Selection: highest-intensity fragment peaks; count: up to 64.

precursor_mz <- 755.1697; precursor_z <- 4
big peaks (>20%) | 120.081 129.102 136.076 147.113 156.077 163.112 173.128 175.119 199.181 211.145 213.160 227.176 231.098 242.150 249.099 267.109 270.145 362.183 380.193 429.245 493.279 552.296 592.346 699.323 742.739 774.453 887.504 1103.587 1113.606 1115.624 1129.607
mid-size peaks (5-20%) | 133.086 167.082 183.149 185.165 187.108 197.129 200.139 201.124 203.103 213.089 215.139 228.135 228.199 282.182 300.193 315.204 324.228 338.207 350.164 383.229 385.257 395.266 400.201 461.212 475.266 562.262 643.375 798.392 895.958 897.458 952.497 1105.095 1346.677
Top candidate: EHLLVSIPLLINHLQAESIVVHTYAAH, 90%
Elemental formula: C139H221N37O38 | Theoretical neutral mass: 3016.6498 Da | Precursor mass error: -0.0 ppm | Intensity explained: 42% | Backbone bonds with an ion: 11 of 26 | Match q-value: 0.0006 | Protein: Exportin-2 (CSE1L, P55060) | Protein positions: 498-524
Fragment matches: 380.193: b3 | 267.109: b2 | 156.077: y1 | 136.076: Y immonium | 249.099: b2-H2O | 1113.606: y20^2+ | 699.323: y6 | 362.183: b3-H2O | 742.739: y20^3+ | 493.279: b4 | 774.453: b7-H2O | 592.346: b5 | 1105.095: y20-NH3^2+ | 897.458: y8 | 798.392: y7 | 282.182: LVS-H2O internal | 300.193: LVS internal | 350.164: y6^2+ | 562.262: y5 | 461.212: y4 | 475.266: b4-H2O | 324.228: IPL internal

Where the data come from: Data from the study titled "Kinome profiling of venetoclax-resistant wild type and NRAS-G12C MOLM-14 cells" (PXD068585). The analysed material came from Homo sapiens. Conditions of this sample: strain: MOLM-14; material: cells; genotype: NRAS G12C; extract: multiplexed kinase inhibitor bead enrichment. Proteolysis: trypsin. Data were collected with HCD fragmentation on Q Exactive HF.